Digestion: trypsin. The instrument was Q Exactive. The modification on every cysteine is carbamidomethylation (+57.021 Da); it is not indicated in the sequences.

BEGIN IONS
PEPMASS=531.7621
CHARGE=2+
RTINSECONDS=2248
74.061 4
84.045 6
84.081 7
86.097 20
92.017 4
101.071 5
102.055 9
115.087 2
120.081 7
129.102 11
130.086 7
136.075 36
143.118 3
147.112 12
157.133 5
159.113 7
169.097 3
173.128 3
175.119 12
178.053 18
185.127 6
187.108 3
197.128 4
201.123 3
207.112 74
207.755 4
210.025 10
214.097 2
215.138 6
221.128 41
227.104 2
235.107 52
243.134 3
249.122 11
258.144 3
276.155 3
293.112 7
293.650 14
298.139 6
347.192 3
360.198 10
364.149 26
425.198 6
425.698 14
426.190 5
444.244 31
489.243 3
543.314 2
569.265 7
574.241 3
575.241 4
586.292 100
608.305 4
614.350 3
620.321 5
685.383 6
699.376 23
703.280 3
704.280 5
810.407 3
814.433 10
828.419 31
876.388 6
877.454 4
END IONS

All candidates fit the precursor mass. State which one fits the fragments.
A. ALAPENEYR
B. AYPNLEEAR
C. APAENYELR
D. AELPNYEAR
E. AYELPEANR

E fits best. In terms of matched b and y ions, the counts are 2 for A, 3 for B, 2 for C, 1 for D and 9 for E.

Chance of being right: 90%
Assignments:
175.119  y1
360.198  y3
489.243  y4
586.292  y5
293.650  y5++
699.376  y6
828.419  y7
235.107  b2
364.149  b3
569.265  y5-NH3
810.407  y7-H2O
207.112  a2
215.138  internal EL-CO
227.104  internal PE
243.134  internal EL
293.112  internal YE
298.139  internal PEA
84.045  imm E-H2O
86.097  imm L/I
102.055  imm E
136.075  imm Y